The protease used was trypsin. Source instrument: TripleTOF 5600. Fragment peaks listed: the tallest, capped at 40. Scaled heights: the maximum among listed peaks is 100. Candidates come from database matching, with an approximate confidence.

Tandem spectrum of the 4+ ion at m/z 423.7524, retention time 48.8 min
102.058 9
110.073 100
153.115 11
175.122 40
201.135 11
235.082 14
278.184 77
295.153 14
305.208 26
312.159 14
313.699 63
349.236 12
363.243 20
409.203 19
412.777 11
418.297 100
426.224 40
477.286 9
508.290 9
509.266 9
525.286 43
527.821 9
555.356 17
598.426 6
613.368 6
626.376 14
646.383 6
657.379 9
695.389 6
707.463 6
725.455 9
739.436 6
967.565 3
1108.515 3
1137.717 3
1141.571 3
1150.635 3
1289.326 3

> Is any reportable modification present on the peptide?
Yes, this peptide carries an iTRAQ 8-plex tag on the N-terminus.

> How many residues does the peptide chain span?
A total of 12 residues.

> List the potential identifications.
[+304.2054]-LHAVVETLVNHR - 0.99

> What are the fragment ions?
b1 418.297
imm H 110.073
b2^2 278.184
b3^2 313.699
y4 525.286
y3 426.224
y1 175.122
b2 555.356
y2-NH3 295.153
b5^2 412.777
b6^2 477.286
b7^2 527.821
b4 725.455
b4-H2O 707.463

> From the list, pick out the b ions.
b1, b2, b3, b4, b5, b6 and b7.